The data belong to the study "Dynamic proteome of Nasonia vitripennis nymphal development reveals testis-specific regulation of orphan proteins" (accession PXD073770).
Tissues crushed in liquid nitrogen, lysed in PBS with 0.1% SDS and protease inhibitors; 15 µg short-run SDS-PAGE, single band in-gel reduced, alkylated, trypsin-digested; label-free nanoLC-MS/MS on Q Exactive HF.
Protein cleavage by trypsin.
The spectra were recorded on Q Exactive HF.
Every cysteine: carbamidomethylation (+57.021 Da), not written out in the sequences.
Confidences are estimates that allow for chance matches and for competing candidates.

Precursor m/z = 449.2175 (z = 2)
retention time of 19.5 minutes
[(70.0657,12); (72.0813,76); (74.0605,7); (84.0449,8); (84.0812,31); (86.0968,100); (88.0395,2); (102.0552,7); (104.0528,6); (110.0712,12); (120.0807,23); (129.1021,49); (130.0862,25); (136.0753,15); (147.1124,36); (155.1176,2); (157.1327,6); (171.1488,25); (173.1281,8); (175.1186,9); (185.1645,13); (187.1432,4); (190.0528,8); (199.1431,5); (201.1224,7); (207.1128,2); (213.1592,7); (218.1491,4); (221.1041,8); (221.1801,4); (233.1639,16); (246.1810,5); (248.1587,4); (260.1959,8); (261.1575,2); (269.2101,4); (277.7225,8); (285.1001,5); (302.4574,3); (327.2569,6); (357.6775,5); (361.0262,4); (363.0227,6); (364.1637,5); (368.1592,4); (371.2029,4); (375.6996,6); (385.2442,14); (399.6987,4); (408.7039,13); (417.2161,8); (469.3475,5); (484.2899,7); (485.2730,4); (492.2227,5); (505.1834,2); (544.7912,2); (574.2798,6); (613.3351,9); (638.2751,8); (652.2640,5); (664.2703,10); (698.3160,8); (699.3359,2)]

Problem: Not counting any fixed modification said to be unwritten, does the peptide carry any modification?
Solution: Yes, as follows: oxidation on M1.

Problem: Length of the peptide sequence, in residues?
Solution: Its length is 7 residues.

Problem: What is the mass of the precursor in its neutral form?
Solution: 896.420 Da, i.e. (m/z − 1.00728) × 2.

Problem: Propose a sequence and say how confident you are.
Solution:
1. M(ox)HGYFVK - near certain, 98%

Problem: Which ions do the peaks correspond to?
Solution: y1 at 147.1124, y2 at 246.1810, y5 at 613.3351, y6++ at 375.6996, b2 at 285.1001, b4 at 505.1834, b5 at 652.2640, y1-H2O at 129.1021, y1-NH3 at 130.0862, b2-CH4SO at 221.1041, prec-CH4SO++ at 417.2161, int GYF at 368.1592, Imm-V at 72.0813, Imm-K-NH3 at 84.0812, Imm-M at 104.0528, Imm-H at 110.0712, Imm-F at 120.0807, Imm-Y at 136.0753

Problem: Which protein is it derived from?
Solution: Multifunctional fusion protein (A0A7M7LJ07), residues 176 to 182.

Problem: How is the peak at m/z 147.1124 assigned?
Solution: m/z 147.1124 is assigned as y1, that is, the last residue (K), charge 1+.